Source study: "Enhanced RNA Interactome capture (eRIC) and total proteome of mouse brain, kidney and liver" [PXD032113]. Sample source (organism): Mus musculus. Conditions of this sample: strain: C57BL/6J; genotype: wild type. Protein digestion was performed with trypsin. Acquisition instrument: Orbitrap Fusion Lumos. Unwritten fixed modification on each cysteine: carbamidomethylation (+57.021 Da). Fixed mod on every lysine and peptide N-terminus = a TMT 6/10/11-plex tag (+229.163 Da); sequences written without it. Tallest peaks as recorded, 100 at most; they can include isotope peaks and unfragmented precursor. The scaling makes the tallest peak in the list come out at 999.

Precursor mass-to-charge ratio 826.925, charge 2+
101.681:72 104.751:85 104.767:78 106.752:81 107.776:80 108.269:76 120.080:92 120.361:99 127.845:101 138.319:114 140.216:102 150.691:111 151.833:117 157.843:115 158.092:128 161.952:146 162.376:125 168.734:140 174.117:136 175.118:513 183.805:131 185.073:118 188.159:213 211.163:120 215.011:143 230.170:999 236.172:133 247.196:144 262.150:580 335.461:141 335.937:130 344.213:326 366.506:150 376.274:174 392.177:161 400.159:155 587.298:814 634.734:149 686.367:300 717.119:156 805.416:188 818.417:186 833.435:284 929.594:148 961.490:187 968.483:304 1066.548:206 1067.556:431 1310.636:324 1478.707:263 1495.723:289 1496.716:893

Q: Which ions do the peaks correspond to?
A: [(120.080, "imm(F)"), (158.092, "y1-NH3+"), (175.118, "y1+"), (230.170, "whole tag"), (262.150, "y2+"), (344.213, "b1+"), (587.298, "b3+"), (686.367, "b4+"), (818.417, "precursor-NH3++"), (833.435, "b5+"), (961.490, "b6+"), (1066.548, "y9+")]

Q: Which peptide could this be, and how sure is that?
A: NQDVFQTLSESR (confidence 0.99)

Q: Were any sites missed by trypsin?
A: None.

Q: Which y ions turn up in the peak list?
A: y1, y2 and y9.